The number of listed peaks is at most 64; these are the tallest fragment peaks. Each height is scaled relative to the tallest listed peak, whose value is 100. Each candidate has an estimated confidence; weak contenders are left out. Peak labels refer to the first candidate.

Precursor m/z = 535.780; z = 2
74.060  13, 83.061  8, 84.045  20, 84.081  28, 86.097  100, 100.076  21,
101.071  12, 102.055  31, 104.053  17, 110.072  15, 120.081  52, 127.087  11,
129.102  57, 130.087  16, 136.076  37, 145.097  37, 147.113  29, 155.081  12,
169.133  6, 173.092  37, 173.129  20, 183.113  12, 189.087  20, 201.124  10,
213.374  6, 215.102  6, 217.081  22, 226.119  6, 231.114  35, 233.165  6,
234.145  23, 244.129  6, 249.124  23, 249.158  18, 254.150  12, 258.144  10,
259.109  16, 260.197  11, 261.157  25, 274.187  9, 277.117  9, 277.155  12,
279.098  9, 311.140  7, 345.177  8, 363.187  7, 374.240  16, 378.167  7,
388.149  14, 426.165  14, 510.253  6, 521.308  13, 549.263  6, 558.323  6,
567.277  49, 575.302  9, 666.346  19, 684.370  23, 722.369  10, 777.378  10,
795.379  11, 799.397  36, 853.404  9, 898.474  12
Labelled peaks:
imm. L/I	86.097
y1-H2O	129.102
imm. F	120.081
a2	145.097
imm. Y	136.076
b2	173.092
y6	799.397
y1	147.113
imm. K-NH3	84.081
y2	261.157
y5	684.370
y3	374.240
y1-NH3	130.087
int DYF	426.165
y4	521.308
imm. T	74.060
b3-H2O	254.150
b2-H2O	155.081
y7	898.474
int VDY	378.167
y2-NH3	244.129
Likeliest peptide: ATVDYFLNK
Est. probability: 0.99
PTMs: none
Chemical formula: C50H75N11O15
Calculated mass: 1069.5444 Da
Intensity explained: 50%

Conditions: The origin of the sample is Maribacter sp. MAR_2009_72. Sample details: strain: MAR_2009_72 (DSM 29384); material: cells; medium: HaHa_100V with 0.3 g/L casamino acids; treatment: galactose; dose: 2 g/L; time: harvest at OD600 0.25. Peptides were produced with trypsin as the protease. Fragmentation: HCD; instrument: Q Exactive HF.